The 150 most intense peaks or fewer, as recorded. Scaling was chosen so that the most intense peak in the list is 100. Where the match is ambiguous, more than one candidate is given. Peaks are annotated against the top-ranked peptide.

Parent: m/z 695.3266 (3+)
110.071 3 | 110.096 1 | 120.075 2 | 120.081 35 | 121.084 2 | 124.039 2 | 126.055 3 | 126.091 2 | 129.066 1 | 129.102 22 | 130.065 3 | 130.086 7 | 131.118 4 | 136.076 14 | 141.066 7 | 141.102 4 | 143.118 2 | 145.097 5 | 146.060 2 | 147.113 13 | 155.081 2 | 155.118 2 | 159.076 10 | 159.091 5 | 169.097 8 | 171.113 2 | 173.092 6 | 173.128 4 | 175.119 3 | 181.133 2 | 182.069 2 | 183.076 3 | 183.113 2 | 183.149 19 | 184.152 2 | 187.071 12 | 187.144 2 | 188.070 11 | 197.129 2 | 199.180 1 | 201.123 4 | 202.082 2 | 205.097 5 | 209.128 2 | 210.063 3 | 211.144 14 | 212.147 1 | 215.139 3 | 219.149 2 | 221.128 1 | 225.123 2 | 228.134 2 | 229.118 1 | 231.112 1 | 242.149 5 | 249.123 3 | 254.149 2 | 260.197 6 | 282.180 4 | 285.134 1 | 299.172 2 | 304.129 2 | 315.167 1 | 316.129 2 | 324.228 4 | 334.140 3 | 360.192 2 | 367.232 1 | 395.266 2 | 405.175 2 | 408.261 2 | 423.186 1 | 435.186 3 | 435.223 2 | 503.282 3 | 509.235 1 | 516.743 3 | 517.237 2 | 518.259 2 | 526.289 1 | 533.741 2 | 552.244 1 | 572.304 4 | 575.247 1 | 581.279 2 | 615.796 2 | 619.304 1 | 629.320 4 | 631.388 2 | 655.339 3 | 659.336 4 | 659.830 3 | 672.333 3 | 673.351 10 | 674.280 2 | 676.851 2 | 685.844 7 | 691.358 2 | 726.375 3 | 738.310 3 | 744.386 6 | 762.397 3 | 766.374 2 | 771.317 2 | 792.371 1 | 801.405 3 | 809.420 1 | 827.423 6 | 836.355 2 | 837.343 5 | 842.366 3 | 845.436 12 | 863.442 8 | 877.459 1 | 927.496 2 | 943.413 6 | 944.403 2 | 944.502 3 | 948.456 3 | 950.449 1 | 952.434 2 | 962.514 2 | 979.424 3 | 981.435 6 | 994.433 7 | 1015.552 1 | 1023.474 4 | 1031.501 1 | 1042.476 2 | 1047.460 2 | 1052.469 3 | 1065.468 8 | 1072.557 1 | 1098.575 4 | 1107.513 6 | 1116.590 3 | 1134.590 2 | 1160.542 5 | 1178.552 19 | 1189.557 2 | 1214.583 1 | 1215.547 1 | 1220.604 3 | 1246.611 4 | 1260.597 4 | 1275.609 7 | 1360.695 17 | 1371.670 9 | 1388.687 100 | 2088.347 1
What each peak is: 120.081 immonium F, 121.084 immonium F iso1, 129.102 y1-H2O, 130.086 y1-NH3, 136.076 immonium Y, 147.113 y1, 159.076 a2, 187.071 b2, 260.197 y2, 316.129 b3-H2O, 334.140 b3, 423.186 int. TGTY, 435.186 b4, 435.223 int. GTYI, 503.282 y4, 572.304 y5-H3PO4, 575.247 b6-H2O, 673.351 y6-H3PO4, 738.310 b7-H2O, 744.386 y7-H3PO4, 842.366 y7, 845.436 y8-H3PO4, 943.413 y8, 944.502 y9-H3PO4, 952.434 b9-H2O, 1023.474 b10-H2O, 1042.476 y9, 1116.590 y11-H3PO4
Best hit: GEFTGTYITAVTATS[Phospho]NEIK isolated at M+1
Confidence: 0.75
Could also be: GEFTGTYITAVTAT[Phospho]SNEIK isolated at M+1 [0.10]; GEFTGTYITAVT[Phospho]ATSNEIK isolated at M+1 [0.10]
Protein: Avidin (AVD, P02701); Taxon: Gallus gallus; Observed mass: 2082.958 Da (M+1 peak)

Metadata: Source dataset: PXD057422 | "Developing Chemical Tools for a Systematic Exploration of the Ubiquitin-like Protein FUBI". The sample under study is from Homo sapiens. Recorded for this sample: strain: HEK293T; material: cell lysate pulldown; extract: neutravidin affinity pulldown. Protease for the digest: trypsin. Data were collected on Orbitrap Exploris 480. Charge deconvolution was applied to those fragments whose charge was readable.